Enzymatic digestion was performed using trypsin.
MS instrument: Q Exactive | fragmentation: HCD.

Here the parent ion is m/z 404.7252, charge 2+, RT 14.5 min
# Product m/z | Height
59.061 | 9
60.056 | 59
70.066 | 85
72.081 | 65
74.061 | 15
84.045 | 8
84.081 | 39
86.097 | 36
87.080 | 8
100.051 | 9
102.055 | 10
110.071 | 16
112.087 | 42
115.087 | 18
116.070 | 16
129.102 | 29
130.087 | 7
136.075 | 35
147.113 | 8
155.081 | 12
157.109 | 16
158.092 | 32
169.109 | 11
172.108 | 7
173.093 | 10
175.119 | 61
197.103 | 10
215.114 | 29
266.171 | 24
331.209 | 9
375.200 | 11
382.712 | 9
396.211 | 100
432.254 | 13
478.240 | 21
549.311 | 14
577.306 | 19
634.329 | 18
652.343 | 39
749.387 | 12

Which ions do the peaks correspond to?
immonium V at 72.081, immonium T at 74.061, immonium R-NH3 at 112.087, immonium Y at 136.075, y1-H2O at 157.109, y1-NH3 at 158.092, y1 at 175.119, b2-NH3 at 197.103, y2-NH3 at 215.114, y3 at 331.209, precursor-NH3++ at 396.211, y4 at 432.254, b4 at 478.240, a5 at 549.311, b5 at 577.306, b6 at 634.329, y6 at 652.343

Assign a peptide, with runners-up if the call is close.
RGYTVGR, probability 0.99

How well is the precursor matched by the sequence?
The m/z calculates to 404.7248, so the error is +0.9 ppm.